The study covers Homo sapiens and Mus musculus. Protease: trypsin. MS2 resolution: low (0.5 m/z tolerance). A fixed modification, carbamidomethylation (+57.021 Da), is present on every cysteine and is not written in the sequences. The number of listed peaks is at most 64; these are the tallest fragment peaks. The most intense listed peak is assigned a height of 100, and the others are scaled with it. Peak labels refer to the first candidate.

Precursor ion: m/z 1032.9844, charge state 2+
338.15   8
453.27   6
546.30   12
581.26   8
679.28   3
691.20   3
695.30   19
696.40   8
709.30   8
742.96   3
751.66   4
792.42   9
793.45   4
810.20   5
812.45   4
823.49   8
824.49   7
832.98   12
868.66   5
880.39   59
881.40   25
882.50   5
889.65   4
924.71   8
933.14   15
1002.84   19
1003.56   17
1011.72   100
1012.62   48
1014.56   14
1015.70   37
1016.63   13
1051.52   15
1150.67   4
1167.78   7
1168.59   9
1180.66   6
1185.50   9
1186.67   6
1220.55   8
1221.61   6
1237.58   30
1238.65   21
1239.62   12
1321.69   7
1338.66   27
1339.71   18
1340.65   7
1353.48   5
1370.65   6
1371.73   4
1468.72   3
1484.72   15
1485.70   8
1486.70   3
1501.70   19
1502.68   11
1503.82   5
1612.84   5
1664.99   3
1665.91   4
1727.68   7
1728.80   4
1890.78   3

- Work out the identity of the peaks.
  338.15 y2
453.27 y3
581.26 y4
695.30 y5
823.49 y6
880.39 y7
1051.52 y8
1180.66 y9
1237.58 y10
1338.66 y11
1501.70 y12
832.98 y13++
889.65 y14++
933.14 y15++
1014.56 b9
1185.50 b10
1370.65 b12
1484.72 b13
1612.84 b14
1727.68 b15
1890.78 b16
1220.55 y10-NH3
1321.69 y11-NH3
546.30 b5-H2O
709.30 b6-H2O
1168.59 b10-NH3
696.40 y5 13C
881.40 y7 13C
1186.67 b10 13C
1221.61 y10-NH3 13C
1238.65 y10 13C
1339.71 y11 13C
1371.73 b12 13C
1485.70 b13 13C
1502.68 y12 13C
1728.80 b15 13C

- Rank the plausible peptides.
  SISLYYTGEK[+43.0058]GQNQDYR
Probability correct: 0.90

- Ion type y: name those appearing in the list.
  y2, y3, y4, y5, y6, y7, y8, y9, y10, y11, y12, y13, y14 and y15.

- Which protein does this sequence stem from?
  Nucleolin (NCL, P19338, Homo sapiens), residues 458 to 474.

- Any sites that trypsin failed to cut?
  No.